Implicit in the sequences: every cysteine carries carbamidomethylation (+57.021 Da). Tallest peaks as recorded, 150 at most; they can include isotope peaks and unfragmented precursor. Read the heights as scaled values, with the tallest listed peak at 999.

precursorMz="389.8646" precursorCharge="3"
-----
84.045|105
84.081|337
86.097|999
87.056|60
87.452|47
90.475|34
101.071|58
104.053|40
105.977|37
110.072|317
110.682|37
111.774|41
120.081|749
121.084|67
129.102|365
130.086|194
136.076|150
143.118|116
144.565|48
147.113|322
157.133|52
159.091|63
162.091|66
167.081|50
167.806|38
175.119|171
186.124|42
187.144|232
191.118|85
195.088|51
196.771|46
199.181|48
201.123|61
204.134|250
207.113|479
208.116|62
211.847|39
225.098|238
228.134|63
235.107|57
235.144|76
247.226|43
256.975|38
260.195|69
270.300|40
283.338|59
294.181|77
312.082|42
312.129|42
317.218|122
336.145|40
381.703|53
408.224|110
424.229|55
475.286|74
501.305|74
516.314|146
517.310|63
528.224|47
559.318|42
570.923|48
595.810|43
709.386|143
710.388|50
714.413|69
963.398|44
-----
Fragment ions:
  84.081 Imm-K-NH3
  86.097 Imm-L/I
  110.072 Imm-H
  120.081 Imm-F
  121.084 Imm-F isotope
  129.102 y1-H2O
  130.086 y1-NH3
  147.113 y1
  186.124 y2-H2O
  204.134 y2
  207.113 a2
  208.116 a2 isotope
  225.098 internal-SH
  235.107 b2
  312.129 internal-SHS
  317.218 y3
  475.286 y5
  528.224 b5-H2O
  709.386 y7
  710.388 y7 isotope
Candidate peptides: {"SFSHSFSALGK": "confident, 99%"}
Mods: none; Calculated monoisotopic mass: 1166.5720 Da; Intensity explained: 62%; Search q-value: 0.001; Protein: MIF4G domain-containing protein (LOC127374963, A0A8C4EF64); Protein positions: 573-583; Organism: Dicentrarchus labrax; Residues the ladder does not order: S1-F2, S3-H4, S5-F6, S7-A8

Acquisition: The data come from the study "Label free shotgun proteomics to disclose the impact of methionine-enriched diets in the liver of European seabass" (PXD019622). Sampled organism(s): Dicentrarchus labrax. Experimental condition: material: liver; time: 85 days of feeding. The protease used was trypsin. The instrument in this experiment was Q Exactive.